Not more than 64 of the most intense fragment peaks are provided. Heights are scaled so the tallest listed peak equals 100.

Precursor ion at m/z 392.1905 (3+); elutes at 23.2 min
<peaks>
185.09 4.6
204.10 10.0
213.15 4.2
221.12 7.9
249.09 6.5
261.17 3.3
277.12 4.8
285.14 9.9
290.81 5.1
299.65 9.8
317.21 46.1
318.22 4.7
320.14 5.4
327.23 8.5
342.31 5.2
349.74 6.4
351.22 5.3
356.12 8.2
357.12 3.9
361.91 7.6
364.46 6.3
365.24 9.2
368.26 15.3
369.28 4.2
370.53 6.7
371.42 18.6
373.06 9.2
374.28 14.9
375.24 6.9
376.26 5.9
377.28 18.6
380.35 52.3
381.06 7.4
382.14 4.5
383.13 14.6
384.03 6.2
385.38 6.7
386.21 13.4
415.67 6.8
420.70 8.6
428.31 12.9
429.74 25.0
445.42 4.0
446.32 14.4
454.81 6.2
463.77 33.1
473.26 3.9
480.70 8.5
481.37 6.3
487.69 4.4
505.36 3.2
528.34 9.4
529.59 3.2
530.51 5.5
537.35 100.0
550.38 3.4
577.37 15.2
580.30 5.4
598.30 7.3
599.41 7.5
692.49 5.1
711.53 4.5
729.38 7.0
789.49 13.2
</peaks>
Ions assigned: no ion series assigned
Plausible peptides: no peptide assigned
Precursor neutral mass: 1173.550 Da

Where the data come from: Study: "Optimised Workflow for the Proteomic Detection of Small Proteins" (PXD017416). Source species: Bacillus subtilis subsp. subtilis str. 168. It compares small protein enrichment on small-pore solid phase material, alternative proteases to trypsin (Lys-C, Arg-C, chymotrypsin) and a proteogenomic search database, and applies the protocol to cells grown under 14 conditions. Recorded for this sample: strain: 168 trp+; material: cells (intracellular proteins); extract: Lys-C digest; method: LTQ Orbitrap Elite, CID. The peptides come from proteins digested with trypsin. MS2 fragmentation method: CID. Fragment tolerance: 0.5 m/z.